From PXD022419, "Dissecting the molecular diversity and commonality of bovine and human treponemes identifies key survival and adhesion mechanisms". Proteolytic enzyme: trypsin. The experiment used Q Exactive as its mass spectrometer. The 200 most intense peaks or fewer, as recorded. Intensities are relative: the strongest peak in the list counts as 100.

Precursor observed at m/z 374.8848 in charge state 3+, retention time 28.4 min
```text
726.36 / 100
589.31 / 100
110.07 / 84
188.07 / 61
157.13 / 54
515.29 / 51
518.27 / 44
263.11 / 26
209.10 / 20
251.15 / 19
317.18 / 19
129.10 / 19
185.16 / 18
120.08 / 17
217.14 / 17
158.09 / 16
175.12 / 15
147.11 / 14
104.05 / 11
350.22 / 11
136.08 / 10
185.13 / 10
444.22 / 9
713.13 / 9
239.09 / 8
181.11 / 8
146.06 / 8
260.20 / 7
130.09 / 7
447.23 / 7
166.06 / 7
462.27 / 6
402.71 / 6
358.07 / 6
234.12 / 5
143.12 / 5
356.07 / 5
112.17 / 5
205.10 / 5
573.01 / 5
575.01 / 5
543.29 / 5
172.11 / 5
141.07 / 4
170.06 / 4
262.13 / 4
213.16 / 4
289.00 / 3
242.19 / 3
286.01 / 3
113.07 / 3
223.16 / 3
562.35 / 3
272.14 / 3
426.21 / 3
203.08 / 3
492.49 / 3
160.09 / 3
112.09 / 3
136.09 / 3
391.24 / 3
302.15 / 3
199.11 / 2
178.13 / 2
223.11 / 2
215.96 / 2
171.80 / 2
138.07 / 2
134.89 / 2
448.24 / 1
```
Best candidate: ALVLHAAGTNR, very strong, 99%
PTMs: none
Chemical formula: C48H83N17O14
Calculated mass: 1121.6305 Da
Share of listed intensity explained: 55%
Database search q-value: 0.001
Protein match: Phosphoribosylformylglycinamidine synthetase I (purQ, S5ZQR7)
Residues: 5-15
Stretches of unproven order: A1-L2, V3-L4, G8-N10
Labelled peaks: 726.36 y7, 589.31 y6, 110.07 imm. H, 157.13 a2, 518.27 y5, 209.10 internal-HA, 251.15 internal-LH, 185.16 internal-LV-CO, 158.09 y1-NH3, 175.12 y1, 350.22 internal-VLH, 185.13 b2, 181.11 internal-HA-CO, 447.23 y4, 213.16 internal-LV, 223.16 internal-LH-CO, 272.14 y2-NH3, 112.09 imm. R-NH3, 448.24 y4 M+1